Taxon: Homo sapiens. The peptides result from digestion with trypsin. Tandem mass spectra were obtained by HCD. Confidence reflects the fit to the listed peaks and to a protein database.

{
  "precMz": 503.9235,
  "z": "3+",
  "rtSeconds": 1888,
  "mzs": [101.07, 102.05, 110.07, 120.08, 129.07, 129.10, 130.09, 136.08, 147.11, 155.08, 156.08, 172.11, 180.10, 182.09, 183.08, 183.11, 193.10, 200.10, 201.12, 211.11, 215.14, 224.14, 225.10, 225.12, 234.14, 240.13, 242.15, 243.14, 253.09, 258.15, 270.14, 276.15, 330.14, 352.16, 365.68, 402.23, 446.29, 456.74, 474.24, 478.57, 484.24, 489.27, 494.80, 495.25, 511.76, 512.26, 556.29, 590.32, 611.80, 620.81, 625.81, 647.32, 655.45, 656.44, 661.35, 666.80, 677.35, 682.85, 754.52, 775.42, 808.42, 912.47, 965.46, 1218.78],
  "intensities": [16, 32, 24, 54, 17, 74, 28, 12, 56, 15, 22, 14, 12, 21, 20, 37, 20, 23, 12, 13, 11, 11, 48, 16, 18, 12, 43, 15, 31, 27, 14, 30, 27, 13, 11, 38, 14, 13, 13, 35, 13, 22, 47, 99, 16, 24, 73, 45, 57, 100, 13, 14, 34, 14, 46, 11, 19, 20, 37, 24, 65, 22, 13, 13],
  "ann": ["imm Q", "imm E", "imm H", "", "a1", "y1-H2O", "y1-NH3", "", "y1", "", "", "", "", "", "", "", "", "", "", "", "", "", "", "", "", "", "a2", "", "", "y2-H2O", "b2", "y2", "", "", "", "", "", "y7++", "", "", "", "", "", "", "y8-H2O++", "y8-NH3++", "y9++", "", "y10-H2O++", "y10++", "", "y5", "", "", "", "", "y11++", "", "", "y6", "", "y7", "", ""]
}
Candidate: (+42.01)-NLEAQHKELEEK (confident, 99%)
Elemental formula: C64H104N18O24 | Error: +1.0 ppm | Protein match: Septin-7 (SEPTIN7, Q16181) | Residues: 389-400 | Order not shown by the fragments: A4-Q5, E8-E10